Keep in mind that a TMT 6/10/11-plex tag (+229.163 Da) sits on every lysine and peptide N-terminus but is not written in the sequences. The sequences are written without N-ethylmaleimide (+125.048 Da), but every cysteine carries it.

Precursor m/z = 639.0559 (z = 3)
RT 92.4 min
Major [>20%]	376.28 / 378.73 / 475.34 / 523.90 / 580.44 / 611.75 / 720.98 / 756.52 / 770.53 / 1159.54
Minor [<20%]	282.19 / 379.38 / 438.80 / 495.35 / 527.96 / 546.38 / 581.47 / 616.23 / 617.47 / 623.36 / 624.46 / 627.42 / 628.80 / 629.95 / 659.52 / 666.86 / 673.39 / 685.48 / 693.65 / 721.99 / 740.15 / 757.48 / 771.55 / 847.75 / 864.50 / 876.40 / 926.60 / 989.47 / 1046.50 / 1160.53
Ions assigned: 376.28: y1 +K, 475.34: y2 +V, 546.38: y3 +A, 659.52: y4 +L, 756.52: y5 +P, 378.73: y5++, 926.60: y7 +GL, 876.40: b7, 438.80: b7++, 989.47: b8 +L, 495.35: b8++, 1046.50: b9 +G, 523.90: b9++, 1159.54: b10 +L, 580.44: b10++, 628.80: b11++ +P, 685.48: b12++ +L, 720.98: b13++ +A, 770.53: b14++ +V, 757.48: y5 iso1, 1160.53: b10 iso1
Suggested sequence: GNM[Oxidation]GTGILGLPLAVK
Chance of being right: 99%
Elemental formula: C80[13C]8H153N19[15N]2O23S
Theoretical neutral mass: 1914.1378 Da
Share of listed intensity explained: 83%
Bond coverage: 8 of 14
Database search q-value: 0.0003
Protein's organism: Mus musculus

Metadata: Species of origin: Mus musculus. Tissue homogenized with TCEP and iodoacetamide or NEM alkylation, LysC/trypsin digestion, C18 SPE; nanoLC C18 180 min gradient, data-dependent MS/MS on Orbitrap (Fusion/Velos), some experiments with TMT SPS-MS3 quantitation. Proteins were digested with trypsin. MS instrument: LTQ Orbitrap Velos | fragmentation: CID. Fragment m/z values are accurate only to about 0.5.